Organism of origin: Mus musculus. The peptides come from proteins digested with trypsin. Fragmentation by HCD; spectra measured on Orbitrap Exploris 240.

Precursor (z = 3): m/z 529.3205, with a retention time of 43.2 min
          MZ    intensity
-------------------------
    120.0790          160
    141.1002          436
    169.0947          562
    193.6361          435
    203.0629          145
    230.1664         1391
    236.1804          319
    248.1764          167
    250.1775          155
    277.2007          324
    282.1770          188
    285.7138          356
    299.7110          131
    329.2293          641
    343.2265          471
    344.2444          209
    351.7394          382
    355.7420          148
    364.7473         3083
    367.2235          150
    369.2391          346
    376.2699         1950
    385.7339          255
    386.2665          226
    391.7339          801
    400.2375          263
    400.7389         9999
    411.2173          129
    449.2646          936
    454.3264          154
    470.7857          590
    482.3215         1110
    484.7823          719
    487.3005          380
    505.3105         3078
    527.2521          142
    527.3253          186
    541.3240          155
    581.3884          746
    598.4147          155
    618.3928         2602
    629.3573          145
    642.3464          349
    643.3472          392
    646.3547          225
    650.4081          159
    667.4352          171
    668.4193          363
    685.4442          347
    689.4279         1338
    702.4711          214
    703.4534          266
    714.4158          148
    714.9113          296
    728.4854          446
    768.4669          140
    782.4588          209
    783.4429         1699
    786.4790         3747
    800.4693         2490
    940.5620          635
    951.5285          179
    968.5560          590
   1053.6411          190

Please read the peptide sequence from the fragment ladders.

Taking the precursor at m/z 529.3205 with its charge of 3+, we get a neutral mass of 1584.940 Da.

For the y series, read from the C-terminus and start from water plus a proton (19.018):
y1 376.2699: +357.2521 = K(+229.16)
y2 505.3105: +129.0406 = E
y3 618.3928: +113.0823 = L/I
y4 689.4279: +71.0351 = A
y5 786.4790: +97.0511 = P
MH+ minus the last y ion: 799.47 = a gap of unknown composition

Starting from a proton (1.007), the b series reads from the N-terminus:
b1 386.2665: +385.2592 = R with the terminal +229.16
b3 598.4147: +212.1482 = a gap (could be L/I + V, in either order)
b4 685.4442: +87.0295 = S
b5 800.4693: +115.0251 = D
b7 968.5560: +168.0867 = a gap (could be A + P, in either order)
Last b ion to MH+ minus water: 599.38 = a gap of unknown composition

The steps fix (+229.16)-R<212.1482>SDPALEK(+229.16), where a mass stands for residues that they leave open. Mass does not tell L from I, so L stands for either.

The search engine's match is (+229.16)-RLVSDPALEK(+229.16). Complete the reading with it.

LV accounts for the 212.1482 gap (calc. 212.152).
Whole peptide: calculated 1584.960 Da, measured 1584.940.

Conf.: 99%
Identified fragments: {"400.7389": "b5^2", "786.4790": "y5", "505.3105": "y2", "618.3928": "y3", "800.4693": "b5", "376.2699": "y1", "783.4429": "b5-NH3", "230.1664": "tag ion", "689.4279": "y4", "482.3215": "b2-NH3", "449.2646": "b6^2", "391.7339": "b5-H2O^2", "581.3884": "b3-NH3", "484.7823": "b7^2", "940.5620": "a7", "968.5560": "b7", "169.0947": "int. PA", "343.2265": "b4^2", "141.1002": "int. PA-CO", "193.6361": "b1^2", "487.3005": "y2-H2O", "668.4193": "b4-NH3", "685.4442": "b4", "386.2665": "b1", "782.4588": "b5-H2O", "282.1770": "int. PAL", "951.5285": "b7-NH3", "667.4352": "b4-H2O", "250.1775": "b2^2", "598.4147": "b3", "541.3240": "b8^2", "203.0629": "int. SD", "768.4669": "y5-H2O", "299.7110": "b3^2", "411.2173": "int. PALE"}